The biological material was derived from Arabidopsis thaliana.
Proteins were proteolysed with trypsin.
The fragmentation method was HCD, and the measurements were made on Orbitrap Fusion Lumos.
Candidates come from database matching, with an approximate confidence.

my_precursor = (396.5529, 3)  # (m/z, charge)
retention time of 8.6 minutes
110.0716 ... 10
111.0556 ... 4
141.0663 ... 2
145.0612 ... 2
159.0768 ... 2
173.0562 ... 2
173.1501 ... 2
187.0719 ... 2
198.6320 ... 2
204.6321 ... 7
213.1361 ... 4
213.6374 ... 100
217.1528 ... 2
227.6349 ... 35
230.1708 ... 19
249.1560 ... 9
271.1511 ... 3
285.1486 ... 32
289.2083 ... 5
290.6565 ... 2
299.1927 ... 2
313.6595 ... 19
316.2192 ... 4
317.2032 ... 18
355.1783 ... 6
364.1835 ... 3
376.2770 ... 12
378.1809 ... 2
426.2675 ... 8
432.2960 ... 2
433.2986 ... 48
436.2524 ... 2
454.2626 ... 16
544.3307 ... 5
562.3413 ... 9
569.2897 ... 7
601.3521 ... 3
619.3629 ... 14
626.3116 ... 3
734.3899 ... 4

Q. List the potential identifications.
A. [+229.1629]-SHDGEGK[+229.1629] - confident, 99%

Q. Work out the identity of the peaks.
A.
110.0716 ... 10 [imm. H]
111.0556 ... 4 [n/a]
141.0663 ... 2 [n/a]
145.0612 ... 2 [int DG-CO]
159.0768 ... 2 [int GE-CO]
173.0562 ... 2 [int DG]
173.1501 ... 2 [n/a]
187.0719 ... 2 [int GE]
198.6320 ... 2 [n/a]
204.6321 ... 7 [n/a]
213.1361 ... 4 [n/a]
213.6374 ... 100 [n/a]
217.1528 ... 2 [y2(2+)]
227.6349 ... 35 [b2(2+)]
230.1708 ... 19 [intact tag]
249.1560 ... 9 [n/a]
271.1511 ... 3 [n/a]
285.1486 ... 32 [b3(2+)]
289.2083 ... 5 [a1]
290.6565 ... 2 [n/a]
299.1927 ... 2 [n/a]
313.6595 ... 19 [b4(2+)]
316.2192 ... 4 [n/a]
317.2032 ... 18 [b1]
355.1783 ... 6 [n/a]
364.1835 ... 3 [n/a]
376.2770 ... 12 [y1]
378.1809 ... 2 [b5(2+)]
426.2675 ... 8 [a2]
432.2960 ... 2 [n/a]
433.2986 ... 48 [y2]
436.2524 ... 2 [b2-H2O]
454.2626 ... 16 [b2]
544.3307 ... 5 [y3-H2O]
562.3413 ... 9 [y3]
569.2897 ... 7 [b3]
601.3521 ... 3 [y4-H2O]
619.3629 ... 14 [y4]
626.3116 ... 3 [b4]
734.3899 ... 4 [y5]

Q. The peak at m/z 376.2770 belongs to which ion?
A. Ion: y1. m/z: 376.2770. Corresponds to the last residue (K), charge 1+.

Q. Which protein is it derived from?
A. Dehydrin HIRD11 (HIRD11, Q9SLJ2), residues 60 to 66.